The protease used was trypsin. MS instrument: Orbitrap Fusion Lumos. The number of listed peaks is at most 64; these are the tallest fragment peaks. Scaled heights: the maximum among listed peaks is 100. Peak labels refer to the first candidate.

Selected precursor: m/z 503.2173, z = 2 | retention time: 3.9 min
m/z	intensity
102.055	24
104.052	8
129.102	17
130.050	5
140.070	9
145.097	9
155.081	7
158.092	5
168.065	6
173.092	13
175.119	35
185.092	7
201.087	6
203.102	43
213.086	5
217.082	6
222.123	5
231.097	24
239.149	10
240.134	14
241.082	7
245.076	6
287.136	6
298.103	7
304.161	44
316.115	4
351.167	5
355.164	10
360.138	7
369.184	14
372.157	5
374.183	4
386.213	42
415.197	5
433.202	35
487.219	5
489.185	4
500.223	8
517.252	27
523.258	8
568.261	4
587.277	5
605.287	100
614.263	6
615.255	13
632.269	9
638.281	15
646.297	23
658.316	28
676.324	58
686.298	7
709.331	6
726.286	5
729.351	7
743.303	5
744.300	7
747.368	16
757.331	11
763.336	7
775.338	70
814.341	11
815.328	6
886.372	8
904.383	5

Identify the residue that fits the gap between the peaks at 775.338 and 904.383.
The gap comes to 129.045. The residue that fits is glutamate (E), residue mass 129.043.

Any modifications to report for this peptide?
No, nothing to report.

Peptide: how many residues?
The peptide is 8 residues long.

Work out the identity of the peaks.
m/z 175.12: y1
m/z 386.21: y3
m/z 517.25: y4
m/z 646.30: y5
m/z 775.34: y6
m/z 904.38: y7
m/z 231.10: b2
m/z 360.14: b3
m/z 489.19: b4
m/z 158.09: y1-NH3
m/z 369.18: y3-NH3
m/z 500.22: y4-NH3
m/z 757.33: y6-H2O
m/z 886.37: y7-H2O
m/z 213.09: b2-H2O
m/z 203.10: a2
m/z 102.06: imm(E)
m/z 104.05: imm(M)

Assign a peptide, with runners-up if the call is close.
  TEEEMPNR: confident

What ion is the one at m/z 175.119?
The signal at m/z 175.119 is annotated y1: the last residue (R), charge 1+.